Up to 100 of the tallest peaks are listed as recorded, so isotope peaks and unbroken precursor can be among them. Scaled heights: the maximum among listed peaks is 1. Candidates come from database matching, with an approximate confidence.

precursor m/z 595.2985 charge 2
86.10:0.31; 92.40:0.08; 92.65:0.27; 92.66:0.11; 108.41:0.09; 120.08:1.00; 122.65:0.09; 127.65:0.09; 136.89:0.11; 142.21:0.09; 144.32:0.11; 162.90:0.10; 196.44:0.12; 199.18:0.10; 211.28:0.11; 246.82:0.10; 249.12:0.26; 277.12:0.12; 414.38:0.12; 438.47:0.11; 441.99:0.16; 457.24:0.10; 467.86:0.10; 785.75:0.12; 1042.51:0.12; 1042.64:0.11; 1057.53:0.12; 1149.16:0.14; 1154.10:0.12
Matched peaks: 457.24 y3 +YFK, 1042.51 y8, 277.12 b2 +FE, 249.12 a2, 86.10 immonium L/I, 120.08 immonium F
Peptide call: FENLTQYFK
ID confidence: 0.90
Next best: none close
Formula: C57H80N12O16
Calculated monoisotopic mass: 1188.5815 Da
Precursor error: +0.8 ppm
Residues whose order the peaks leave open: N3-Q6, Y7-K9

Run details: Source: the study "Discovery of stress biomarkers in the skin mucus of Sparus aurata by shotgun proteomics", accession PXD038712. Derived from Sparus aurata. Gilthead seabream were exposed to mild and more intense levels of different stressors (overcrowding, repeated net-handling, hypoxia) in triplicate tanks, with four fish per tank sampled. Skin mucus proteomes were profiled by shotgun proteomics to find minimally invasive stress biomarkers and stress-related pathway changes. Conditions of this sample: material: skin mucus; treatment: hypoxia. Proteins were proteolysed with trypsin. Which instrument? Q Exactive.